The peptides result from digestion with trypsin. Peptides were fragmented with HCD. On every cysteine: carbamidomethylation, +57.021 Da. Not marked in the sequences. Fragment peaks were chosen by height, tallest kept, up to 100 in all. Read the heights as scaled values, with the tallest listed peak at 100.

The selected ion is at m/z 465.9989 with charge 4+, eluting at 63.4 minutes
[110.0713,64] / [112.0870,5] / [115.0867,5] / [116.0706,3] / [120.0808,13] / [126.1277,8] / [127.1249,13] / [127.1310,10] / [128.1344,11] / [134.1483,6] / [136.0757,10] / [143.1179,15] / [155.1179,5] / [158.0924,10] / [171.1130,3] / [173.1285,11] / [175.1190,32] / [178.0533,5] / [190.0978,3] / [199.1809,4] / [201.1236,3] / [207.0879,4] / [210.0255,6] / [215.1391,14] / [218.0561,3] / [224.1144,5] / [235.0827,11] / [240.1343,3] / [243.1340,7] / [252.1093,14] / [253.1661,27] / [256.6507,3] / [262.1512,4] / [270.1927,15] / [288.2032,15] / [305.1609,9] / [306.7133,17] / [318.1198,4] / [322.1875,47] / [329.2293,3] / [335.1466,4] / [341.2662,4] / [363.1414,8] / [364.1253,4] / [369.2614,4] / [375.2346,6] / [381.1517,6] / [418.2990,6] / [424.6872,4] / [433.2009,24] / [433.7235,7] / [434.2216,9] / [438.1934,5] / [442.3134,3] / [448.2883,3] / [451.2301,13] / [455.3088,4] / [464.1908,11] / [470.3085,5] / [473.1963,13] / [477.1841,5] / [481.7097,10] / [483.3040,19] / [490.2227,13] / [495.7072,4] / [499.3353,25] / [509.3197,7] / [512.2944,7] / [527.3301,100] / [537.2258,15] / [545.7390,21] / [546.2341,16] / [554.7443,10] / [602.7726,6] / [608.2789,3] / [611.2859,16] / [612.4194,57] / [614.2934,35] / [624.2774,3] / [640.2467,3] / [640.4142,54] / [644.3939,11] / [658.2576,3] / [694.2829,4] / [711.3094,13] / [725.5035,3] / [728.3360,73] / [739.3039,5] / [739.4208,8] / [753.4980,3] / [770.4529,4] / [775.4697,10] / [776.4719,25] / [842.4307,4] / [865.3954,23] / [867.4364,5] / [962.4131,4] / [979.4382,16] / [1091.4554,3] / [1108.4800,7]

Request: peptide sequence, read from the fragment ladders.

A neutral mass of 1859.966 Da follows from the precursor at m/z 465.9989 with charge 4+.

Start at 19.018 (water plus a proton) and follow the y series from the C-terminus:
y1 175.1190: +156.1012 = R
y2 322.1875: +147.0685 = F
y3 451.2301: +129.0426 = E
y4 614.2934: +163.0633 = Y
y5 728.3360: +114.0426 = N
y6 865.3954: +137.0594 = H
y7 979.4382: +114.0428 = N
y8 1108.4800: +129.0418 = E
From the final y ion to the whole peptide (MH+): 752.49 = a gap of unknown composition

b series, read from the N-terminus, starting from a proton (1.007):
b2 270.1927: +269.1854 = a gap that could be L/I + R
b3 369.2614: +99.0687 = V
b4 470.3085: +101.0471 = T
b5 527.3301: +57.0216 = G
b6 640.4142: +113.0841 = L/I
b7 753.4980: +113.0838 = L/I

The steps fix [269.1854 Da]VTGLLENHNYEFR, where a mass stands for residues that they leave open. Each L may be isoleucine.

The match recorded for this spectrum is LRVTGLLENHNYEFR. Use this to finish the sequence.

The gap of 269.1854 is LR, calculated 269.185.
The peptide's calculated mass is 1859.964 Da.

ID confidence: 99%
Ions assigned: 110.0713 Imm-H, 112.0870 Imm-R-NH3, 120.0808 Imm-F, 136.0757 Imm-Y, 143.1179 internal GL-CO, 158.0924 y1-NH3, 171.1130 internal GL, 173.1285 internal VT-CO, 175.1190 y1, 201.1236 internal VT, 215.1391 internal LE-CO, 224.1144 internal NH-CO, 243.1340 internal LE, 252.1093 internal NH, 253.1661 b2-NH3, 270.1927 b2, 305.1609 y2-NH3, 322.1875 y2, 341.2662 a3, 363.1414 internal ENH-H2O, 369.2614 b3, 381.1517 internal ENH, 424.6872 y6-NH3^2, 433.2009 y6^2, 442.3134 a4, 451.2301 y3, 470.3085 b4, 481.7097 y7-NH3^2, 490.2227 y7^2, 499.3353 a5, 509.3197 b5-H2O, 527.3301 b5, 545.7390 y8-H2O^2, 546.2341 y8-NH3^2, 554.7443 y8^2, 602.7726 y9-NH3^2, 611.2859 y9^2, 612.4194 a6, 614.2934 y4, 640.4142 b6, 711.3094 y5-NH3, 725.5035 a7, 728.3360 y5, 753.4980 b7, 865.3954 y6, 962.4131 y7-NH3, 979.4382 y7, 1091.4554 y8-NH3, 1108.4800 y8